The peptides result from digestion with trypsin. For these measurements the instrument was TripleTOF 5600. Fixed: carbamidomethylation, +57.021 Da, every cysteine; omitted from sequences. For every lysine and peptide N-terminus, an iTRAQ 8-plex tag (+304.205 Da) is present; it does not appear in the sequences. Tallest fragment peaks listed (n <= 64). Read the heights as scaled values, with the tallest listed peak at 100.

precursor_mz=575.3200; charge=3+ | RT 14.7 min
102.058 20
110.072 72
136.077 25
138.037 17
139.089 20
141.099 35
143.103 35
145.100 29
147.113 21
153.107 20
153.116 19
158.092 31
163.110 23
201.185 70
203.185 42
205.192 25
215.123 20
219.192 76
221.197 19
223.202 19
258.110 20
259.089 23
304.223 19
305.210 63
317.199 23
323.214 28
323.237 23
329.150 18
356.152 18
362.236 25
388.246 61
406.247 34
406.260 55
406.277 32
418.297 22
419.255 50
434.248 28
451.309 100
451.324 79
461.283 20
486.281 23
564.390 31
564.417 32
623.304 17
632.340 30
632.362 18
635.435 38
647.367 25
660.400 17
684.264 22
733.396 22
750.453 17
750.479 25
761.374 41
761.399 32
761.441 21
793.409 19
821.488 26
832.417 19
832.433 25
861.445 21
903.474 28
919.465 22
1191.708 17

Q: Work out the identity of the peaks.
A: y1 451.324, y3 635.435, y4 750.479, y5 821.488, b1 406.260, b3 632.362, b4 761.399, b5 832.433, b6 903.474

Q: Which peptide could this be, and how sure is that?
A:
1. TPEEAAADAIK	99%

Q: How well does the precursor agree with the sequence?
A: The theoretical m/z is 575.3277, which gives an error of -13.4 ppm.

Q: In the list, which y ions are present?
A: y1, y3, y4 and y5.

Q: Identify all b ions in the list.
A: b1, b3, b4, b5 and b6.